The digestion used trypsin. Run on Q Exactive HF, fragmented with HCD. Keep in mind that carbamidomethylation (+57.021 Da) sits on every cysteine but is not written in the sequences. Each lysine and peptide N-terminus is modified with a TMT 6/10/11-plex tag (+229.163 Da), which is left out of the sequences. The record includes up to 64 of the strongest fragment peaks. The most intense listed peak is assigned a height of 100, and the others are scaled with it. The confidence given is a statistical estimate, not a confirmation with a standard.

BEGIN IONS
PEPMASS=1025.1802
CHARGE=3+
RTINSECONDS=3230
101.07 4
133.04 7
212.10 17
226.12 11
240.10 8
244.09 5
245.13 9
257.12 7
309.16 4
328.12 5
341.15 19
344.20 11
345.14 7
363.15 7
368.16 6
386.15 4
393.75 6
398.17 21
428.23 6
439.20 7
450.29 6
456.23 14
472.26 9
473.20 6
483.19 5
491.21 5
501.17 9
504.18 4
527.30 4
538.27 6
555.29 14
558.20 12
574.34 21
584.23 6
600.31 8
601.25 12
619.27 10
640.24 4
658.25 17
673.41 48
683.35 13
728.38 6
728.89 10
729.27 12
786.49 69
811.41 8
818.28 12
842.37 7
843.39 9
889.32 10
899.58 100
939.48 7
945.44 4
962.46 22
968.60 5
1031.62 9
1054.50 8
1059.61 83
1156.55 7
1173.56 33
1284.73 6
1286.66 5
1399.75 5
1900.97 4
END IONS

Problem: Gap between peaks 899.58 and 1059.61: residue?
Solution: The spacing of 160.03 matches cysteine (C) with carbamidomethylation, whose residue mass is 160.03.

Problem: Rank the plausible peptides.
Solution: GTSVVLICPQDGMEAIPNPFVQQQDT
Estimated confidence: 0.99

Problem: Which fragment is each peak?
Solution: 899.58 b7+, 1059.61 b8+, 786.49 b6+, 673.41 b5+, 1173.56 y10+, 962.46 y8+, 398.17 internal-PQDG, 574.34 b4+, 341.15 internal-PQD, 658.25 internal-PQDGME, 212.10 internal-PN, 555.29 internal-PNPFV, 683.35 internal-PNPFVQ, 344.20 internal-PFV, 226.12 internal-PQ, 619.27 y5+, 1031.62 a8+, 472.26 internal-PFVQ, 245.13 internal-PF, 600.31 internal-PFVQQ, 133.04 imm C(cam), 363.15 y3+, 257.12 internal-QQ, 345.14 y3-H2O+, 1284.73 b10+, 473.20 y4-H2O+, 728.38 internal-PFVQQQ, 1399.75 b11+, 491.21 y4+, 244.09 internal-QD, 101.07 imm Q, 945.44 y8-NH3+, 1900.97 b16+, 309.16 internal-PNP, 386.15 internal-CPQ

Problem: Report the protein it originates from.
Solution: U6 snRNA-associated Sm-like protein LSm7 (Lsm7, A0A8I5ZMR4), residues 116 to 141.